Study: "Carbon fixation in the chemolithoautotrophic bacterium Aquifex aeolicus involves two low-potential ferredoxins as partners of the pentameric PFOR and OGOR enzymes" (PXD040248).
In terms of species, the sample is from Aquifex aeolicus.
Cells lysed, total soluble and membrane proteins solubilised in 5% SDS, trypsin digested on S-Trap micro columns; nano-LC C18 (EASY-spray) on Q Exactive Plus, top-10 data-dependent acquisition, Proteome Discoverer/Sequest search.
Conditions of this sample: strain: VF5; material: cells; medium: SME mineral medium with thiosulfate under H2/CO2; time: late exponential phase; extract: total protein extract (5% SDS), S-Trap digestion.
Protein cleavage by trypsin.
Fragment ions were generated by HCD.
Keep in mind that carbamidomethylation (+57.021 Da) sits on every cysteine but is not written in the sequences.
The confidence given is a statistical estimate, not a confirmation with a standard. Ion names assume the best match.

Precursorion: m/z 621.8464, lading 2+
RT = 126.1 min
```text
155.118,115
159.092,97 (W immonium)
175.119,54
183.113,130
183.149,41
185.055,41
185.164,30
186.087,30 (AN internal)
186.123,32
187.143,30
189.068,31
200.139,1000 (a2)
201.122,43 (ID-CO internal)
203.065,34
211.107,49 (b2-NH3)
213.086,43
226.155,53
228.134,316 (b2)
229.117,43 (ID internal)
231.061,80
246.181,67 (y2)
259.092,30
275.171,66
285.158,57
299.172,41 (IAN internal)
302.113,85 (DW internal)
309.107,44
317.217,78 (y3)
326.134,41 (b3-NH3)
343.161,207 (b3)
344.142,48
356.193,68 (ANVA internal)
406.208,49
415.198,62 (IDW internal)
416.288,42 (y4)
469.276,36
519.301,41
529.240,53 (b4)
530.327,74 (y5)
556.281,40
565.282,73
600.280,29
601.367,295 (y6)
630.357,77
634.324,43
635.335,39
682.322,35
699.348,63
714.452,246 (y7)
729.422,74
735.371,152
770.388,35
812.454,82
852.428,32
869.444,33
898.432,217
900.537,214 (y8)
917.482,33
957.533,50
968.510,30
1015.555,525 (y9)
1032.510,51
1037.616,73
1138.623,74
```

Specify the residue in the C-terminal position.
Lysine, i.e. K.

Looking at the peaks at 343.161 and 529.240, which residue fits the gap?
With a residue mass of 186.079, tryptophan (W) matches the gap of 186.079.

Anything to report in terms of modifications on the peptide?
None to report.

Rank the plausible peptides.
NIDWIANVAVK
Match confidence: very high

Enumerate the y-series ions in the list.
y2, y3, y4, y5, y6, y7, y8 and y9.